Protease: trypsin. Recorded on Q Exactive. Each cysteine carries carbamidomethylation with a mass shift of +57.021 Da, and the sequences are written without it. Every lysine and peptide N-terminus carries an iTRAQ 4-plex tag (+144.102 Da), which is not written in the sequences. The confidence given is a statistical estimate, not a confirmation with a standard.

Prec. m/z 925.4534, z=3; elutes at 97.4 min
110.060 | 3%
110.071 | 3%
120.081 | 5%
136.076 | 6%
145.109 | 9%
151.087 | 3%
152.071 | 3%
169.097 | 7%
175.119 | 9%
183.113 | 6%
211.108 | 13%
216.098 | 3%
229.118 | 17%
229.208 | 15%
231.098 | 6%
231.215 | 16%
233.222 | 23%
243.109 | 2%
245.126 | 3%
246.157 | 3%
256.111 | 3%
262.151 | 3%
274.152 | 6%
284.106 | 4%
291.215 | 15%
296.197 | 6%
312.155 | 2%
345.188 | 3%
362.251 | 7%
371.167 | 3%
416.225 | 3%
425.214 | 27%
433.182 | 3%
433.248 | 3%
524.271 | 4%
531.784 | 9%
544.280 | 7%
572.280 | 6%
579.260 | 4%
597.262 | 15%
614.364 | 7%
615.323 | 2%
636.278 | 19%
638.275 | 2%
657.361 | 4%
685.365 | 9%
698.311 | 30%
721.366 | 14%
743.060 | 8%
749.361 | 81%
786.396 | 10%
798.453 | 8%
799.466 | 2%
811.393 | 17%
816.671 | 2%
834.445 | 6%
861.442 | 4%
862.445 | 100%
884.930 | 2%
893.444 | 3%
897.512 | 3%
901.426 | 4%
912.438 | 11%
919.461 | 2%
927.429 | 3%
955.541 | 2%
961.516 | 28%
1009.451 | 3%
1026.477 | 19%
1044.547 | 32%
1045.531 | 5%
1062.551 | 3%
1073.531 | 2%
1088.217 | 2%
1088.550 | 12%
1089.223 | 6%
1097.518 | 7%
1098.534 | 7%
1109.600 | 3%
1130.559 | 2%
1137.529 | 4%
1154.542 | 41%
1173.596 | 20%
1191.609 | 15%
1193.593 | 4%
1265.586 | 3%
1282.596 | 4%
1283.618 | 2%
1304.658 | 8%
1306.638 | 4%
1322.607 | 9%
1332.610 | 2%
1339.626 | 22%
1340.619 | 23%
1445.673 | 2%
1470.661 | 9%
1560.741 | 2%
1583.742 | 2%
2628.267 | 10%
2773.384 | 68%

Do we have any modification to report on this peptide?
Yes, the peptide is modified: oxidation on M2.

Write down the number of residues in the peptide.
25 residues in total.

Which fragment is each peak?
136.08 [imm. Y] | 145.11 [intact tag] | 175.12 [y1] | 216.10 [int. NT] | 231.10 [int. TE] | 243.11 [int. GQG] | 245.13 [y2-NH3] | 246.16 [a1] | 262.15 [y2] | 274.15 [b1] | 371.17 [int. QGAN] | 425.21 [y3] | 572.28 [b5-CH4SO] | 579.26 [b4] | 597.26 [y5] | 636.28 [b5] | 685.37 [b6-CH4SO] | 698.31 [y6] | 721.37 [a6] | 749.36 [b6] | 811.39 [y7] | 834.45 [a7] | 862.45 [b7] | 897.51 [b8-CH4SO] | 912.44 [y8] | 961.52 [b8] | 1009.45 [y9-NH3] | 1026.48 [y9] | 1044.55 [b9-H2O] | 1062.55 [b9] | 1097.52 [y10] | 1154.54 [y11] | 1173.60 [b10-H2O] | 1191.61 [b10] | 1265.59 [y12-NH3] | 1282.60 [y12] | 1322.61 [y13-NH3] | 1339.63 [y13] | 1340.62 [y13 isotope] | 1470.66 [y14] | 1583.74 [y15]

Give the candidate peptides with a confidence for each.
EM(+15.99)GTGLLVTELMGQGANTITGDYSR [0.99]

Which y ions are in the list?
y1, y2, y3, y5, y6, y7, y8, y9, y10, y11, y12, y13, y14 and y15.

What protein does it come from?
Metalloprotease PmbA (pmbA, A0A1D3E730), residues 359 to 383 (shared; other genes: 1).